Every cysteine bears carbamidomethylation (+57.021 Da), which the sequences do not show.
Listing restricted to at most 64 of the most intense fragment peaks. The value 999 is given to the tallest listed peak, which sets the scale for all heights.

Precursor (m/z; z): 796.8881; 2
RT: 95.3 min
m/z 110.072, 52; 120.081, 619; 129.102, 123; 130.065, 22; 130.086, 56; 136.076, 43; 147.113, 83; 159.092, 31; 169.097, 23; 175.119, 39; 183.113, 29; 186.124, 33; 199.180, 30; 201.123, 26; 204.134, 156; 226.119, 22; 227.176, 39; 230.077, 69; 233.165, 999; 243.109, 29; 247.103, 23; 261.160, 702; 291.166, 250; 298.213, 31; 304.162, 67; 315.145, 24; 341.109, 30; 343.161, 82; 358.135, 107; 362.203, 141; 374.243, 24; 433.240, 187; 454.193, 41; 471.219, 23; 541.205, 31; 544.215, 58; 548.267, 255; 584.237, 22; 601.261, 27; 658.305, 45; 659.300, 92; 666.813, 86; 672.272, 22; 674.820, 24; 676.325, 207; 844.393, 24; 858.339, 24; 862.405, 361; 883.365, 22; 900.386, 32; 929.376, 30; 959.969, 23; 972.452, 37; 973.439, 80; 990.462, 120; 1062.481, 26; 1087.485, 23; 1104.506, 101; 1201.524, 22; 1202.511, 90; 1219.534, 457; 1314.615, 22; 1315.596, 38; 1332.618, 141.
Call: LFIN(deam)NQWQDAASGK, secure, 98%
Bonds covered: 12 of 13; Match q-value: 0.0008; Source protein: aldehyde dehydrogenase (NAD(+)) (LOC127367446, A0A8C4I7D7); Protein's organism: Dicentrarchus labrax; Precursor neutral mass: 1591.762 Da; Order taken from the database: L1-F2
Annotation: 120.08 [F immonium], 129.10 [y1-H2O], 130.09 [y1-NH3], 147.11 [y1], 159.09 [W immonium], 186.12 [y2-H2O], 204.13 [y2], 230.08 [int(N(deam)N)], 233.17 [a2], 243.11 [int(NQ)], 261.16 [b2], 291.17 [y3], 315.15 [int(QW)], 343.16 [int(IN(deam)N)], 358.14 [int(N(deam)NQ)], 362.20 [y4], 374.24 [b3], 433.24 [y5], 471.22 [int(IN(deam)NQ)], 544.22 [int(N(deam)NQW)], 548.27 [y6], 601.26 [y11-H2O^2+], 659.30 [y7-NH3], 666.81 [y12^2+], 676.33 [y7], 844.39 [y8-H2O], 862.41 [y8], 972.45 [y9-H2O], 973.44 [y9-NH3], 990.46 [y9], 1087.49 [y10-NH3], 1104.51 [y10], 1201.52 [y11-H2O], 1202.51 [y11-NH3], 1219.53 [y11], 1314.62 [y12-H2O], 1315.60 [y12-NH3], 1332.62 [y12]

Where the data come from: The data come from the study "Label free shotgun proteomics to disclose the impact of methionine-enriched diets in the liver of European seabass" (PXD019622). Sample organism: Dicentrarchus labrax. The sample: material: liver; time: 85 days of feeding. Protease: trypsin. Spectra were acquired on Q Exactive.